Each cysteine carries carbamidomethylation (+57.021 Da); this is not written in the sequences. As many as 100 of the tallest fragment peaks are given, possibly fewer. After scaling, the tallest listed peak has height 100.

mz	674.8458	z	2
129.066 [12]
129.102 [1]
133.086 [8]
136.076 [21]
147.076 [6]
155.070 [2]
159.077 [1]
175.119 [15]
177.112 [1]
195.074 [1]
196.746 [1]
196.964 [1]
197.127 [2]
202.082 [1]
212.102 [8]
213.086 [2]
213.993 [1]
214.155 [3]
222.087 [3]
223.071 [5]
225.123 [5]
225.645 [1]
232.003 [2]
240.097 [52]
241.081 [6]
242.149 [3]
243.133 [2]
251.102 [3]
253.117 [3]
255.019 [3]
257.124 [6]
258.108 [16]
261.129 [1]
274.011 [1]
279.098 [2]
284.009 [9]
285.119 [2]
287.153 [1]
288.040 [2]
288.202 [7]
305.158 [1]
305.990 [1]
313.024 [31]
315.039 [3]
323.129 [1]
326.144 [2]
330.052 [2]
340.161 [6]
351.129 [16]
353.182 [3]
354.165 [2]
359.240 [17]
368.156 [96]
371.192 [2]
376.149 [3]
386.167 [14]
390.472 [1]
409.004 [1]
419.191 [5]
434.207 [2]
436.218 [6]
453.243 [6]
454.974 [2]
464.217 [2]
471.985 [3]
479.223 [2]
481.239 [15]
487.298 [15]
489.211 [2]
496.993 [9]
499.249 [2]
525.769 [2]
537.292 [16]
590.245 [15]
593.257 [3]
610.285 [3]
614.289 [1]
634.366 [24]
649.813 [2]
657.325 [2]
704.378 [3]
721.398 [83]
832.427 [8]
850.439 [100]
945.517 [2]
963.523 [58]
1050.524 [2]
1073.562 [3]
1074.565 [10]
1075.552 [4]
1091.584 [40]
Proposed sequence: Q(deam)QQLESFQALR - very strong, 98%
Modified residues: deamidation on Q1
Formula: C58H93N17O20
Calculated mass: 1347.6783 Da
Backbone bonds with an ion: 9 of 10
Taxon: Homo sapiens
Stretches of unproven order: Q1-Q2
Marked peaks: y1 (175.119), int(QL-28) (214.155), int(LE-18) (225.123), b2-18 (240.097), b2-17 (241.081), int(QL) (242.149), int(LE) (243.133), int(QQ) (257.124), b2 (258.108), y2 (288.202), int(QLE-18) (353.182), y3 (359.240), b3-18 (368.156), int(QLE) (371.192), b3 (386.167), b4-18 (481.239), y4 (487.298), b4 (499.249), y9-18^2 (537.292), b5-18 (610.285), y5 (634.366), y6-17 (704.378), y6 (721.398), y7-18 (832.427), y7 (850.439), y8-18 (945.517), y8 (963.523), y9-18 (1073.562), y9-17 (1074.565), y9 (1091.584)

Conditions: In terms of species, the sample is from Homo sapiens. For these spectra the fragmentation method was HCD.